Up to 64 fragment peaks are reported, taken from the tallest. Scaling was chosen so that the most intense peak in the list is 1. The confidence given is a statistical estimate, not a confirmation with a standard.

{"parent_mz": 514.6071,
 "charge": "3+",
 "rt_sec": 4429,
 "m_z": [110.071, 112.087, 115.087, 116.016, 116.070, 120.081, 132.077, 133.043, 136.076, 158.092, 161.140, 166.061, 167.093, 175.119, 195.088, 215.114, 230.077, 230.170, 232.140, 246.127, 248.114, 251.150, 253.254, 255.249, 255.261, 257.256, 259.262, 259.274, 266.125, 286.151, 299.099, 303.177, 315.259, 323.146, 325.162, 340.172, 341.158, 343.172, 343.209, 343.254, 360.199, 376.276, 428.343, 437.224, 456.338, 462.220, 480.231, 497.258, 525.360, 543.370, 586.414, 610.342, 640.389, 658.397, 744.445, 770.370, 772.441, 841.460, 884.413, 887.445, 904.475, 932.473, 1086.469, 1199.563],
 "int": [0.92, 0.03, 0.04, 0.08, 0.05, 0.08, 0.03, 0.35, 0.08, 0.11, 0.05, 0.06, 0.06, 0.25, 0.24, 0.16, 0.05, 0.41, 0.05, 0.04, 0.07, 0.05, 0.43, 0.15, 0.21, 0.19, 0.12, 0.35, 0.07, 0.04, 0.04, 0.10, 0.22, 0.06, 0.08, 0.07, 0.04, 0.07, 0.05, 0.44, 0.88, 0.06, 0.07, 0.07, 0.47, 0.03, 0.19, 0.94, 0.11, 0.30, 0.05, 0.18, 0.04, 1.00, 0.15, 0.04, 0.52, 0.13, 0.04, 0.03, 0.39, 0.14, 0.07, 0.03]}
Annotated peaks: imm(H) 110.07 | imm(R-NH3) 112.09 | imm(C(cam)) 133.04 | y1-NH3 158.09 | HG-CO internal 167.09 | y1 175.12 | HG internal 195.09 | y2-NH3 215.11 | DN internal 230.08 | cleaved tag 230.17 | y2 232.14 | IH internal 251.15 | HGA internal 266.13 | y3-NH3 286.15 | y3 303.18 | a1 315.26 | HGAG internal 323.15 | y4-NH3 343.17 | b1 343.25 | y4 360.20 | a2 428.34 | b2 456.34 | y5-NH3 480.23 | y5 497.26 | b3-H2O 525.36 | b3 543.37 | y6 610.34 | b4-H2O 640.39 | b4 658.40 | a5 744.45 | y7 770.37 | b5 772.44 | y8 884.41 | a6 904.48 | b6 932.47 | y10 1086.47 | y11 1199.56
Call: [TMT6plex]-LLSDNC[Carbamidomethyl]IHGAGR - very high, 99%
PTMs: a TMT 6/10/11-plex tag on the N-terminus and carbamidomethylation on C6
Elemental formula: C61[13C]4H109N20[15N]O20S
Intensity explained: 78%
Cleavages seen: 11 of 11
From protein: Uncharacterized protein (MGAL_10B037672, A0A8B6HSG2)
Position in protein: 112-123
Taxon: Mytilus galloprovincialis
Observed mass: 1540.799 Da
Order not shown by the fragments: none

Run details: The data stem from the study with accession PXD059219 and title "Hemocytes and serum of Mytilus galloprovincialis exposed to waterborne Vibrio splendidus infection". Origin (species): Mytilus galloprovincialis. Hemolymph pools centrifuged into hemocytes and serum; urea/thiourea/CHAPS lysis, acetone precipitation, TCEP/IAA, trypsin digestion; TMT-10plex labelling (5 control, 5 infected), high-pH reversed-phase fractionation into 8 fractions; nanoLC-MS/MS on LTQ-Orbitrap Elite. Sample details: run type: fraction series; material: hemocytes; tmt mix: 5 control and 5 Vibrio splendidus infected pools; fraction: high pH fraction 5. Proteins were cut into peptides with trypsin. Analysis was carried out on LTQ Orbitrap Elite.